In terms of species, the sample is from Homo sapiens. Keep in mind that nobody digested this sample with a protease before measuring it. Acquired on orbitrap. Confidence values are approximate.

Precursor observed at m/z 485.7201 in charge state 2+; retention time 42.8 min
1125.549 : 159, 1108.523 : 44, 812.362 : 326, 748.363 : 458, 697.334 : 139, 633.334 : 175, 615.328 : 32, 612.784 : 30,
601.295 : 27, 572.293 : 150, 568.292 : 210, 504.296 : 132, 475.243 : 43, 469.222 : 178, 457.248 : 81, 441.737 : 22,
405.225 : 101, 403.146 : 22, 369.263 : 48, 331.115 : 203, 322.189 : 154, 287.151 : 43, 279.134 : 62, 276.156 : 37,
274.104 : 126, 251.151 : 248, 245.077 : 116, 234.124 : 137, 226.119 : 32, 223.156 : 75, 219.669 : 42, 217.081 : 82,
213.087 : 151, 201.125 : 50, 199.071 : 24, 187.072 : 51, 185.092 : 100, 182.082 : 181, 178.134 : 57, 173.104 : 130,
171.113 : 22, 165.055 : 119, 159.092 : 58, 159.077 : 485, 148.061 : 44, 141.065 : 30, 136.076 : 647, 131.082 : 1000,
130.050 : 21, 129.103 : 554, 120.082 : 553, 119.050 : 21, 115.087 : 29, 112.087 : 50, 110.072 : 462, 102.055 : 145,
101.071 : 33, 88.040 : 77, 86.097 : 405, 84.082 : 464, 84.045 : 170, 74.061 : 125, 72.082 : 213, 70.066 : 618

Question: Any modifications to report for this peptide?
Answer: Yes, specifically oxidation on M6.

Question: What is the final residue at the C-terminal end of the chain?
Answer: That is phenylalanine (F).

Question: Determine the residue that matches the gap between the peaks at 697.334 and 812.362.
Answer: Observed difference: 115.028. Matching residue: aspartate (D). Residue mass: 115.027.

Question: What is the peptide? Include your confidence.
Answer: SADEVM[Oxidation]RF (0.99)

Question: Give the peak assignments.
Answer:
* 72.082 = imm. V
* 84.045 = imm. E-H2O
* 88.040 = imm. D
* 102.055 = imm. E
* 112.087 = imm. R-NH3
* 120.082 = imm. F
* 131.082 = a2
* 141.065 = b2-H2O
* 159.077 = b2
* 274.104 = b3
* 322.189 = y2
* 403.146 = b4
* 405.225 = y3-CH4SO
* 469.222 = y3
* 504.296 = y4-CH4SO
* 568.292 = y4
* 633.334 = y5-CH4SO
* 697.334 = y5
* 748.363 = y6-CH4SO
* 812.362 = y6